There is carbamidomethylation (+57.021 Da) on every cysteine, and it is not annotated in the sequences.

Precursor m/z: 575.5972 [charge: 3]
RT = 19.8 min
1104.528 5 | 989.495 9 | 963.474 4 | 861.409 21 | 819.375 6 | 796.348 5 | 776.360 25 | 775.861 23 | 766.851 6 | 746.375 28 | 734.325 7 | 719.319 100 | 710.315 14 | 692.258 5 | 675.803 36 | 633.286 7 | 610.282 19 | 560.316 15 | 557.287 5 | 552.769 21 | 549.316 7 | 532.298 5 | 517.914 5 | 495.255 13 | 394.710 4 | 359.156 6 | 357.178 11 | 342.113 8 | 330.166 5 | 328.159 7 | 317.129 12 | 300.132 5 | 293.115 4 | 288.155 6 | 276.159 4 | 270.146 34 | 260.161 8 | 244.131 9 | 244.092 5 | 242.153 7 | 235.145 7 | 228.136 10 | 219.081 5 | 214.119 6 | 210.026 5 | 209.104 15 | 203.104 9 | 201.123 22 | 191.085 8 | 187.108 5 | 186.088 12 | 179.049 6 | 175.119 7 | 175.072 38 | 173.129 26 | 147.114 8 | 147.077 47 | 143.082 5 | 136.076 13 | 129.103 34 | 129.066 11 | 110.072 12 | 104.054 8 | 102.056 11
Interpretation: SSLSMDDKDGEGAREK
Match probability: 0.99
Elemental formula: C67H113N21O30S | Calculated monoisotopic mass: 1723.7683 Da | Error: +0.9 ppm | Backbone bonds with an ion: 12 of 15 | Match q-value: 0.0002 | Neutral mass: 1723.770 Da
Fragment ions: 102.06 E immonium | 104.05 M immonium | 129.07 int. GA | 129.10 y1-H2O | 147.08 a2 | 147.11 y1 | 173.13 int. SL-CO | 175.07 b2 | 191.09 int. SM-CO | 201.12 int. SL | 219.08 int. SM | 244.09 int. GEG | 244.13 int. DK | 260.16 a3 | 270.15 b3-H2O | 276.16 y2 | 288.16 b3 | 357.18 b4-H2O | 359.16 int. DDK | 495.26 y9++ | 552.77 y10++ | 560.32 y5 | 610.28 y11++ | 675.80 y12++ | 710.32 y13-H2O++ | 719.32 y13++ | 746.38 y7 | 766.85 y14-H2O++ | 775.86 y14++ | 776.36 y14++ 13C | 819.38 y15++ | 861.41 y8 | 989.50 y9 | 1104.53 y10

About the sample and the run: Sample organism: Marchantia polymorpha. Protease: trypsin. MS2 spectra: HCD, acquired on Q Exactive.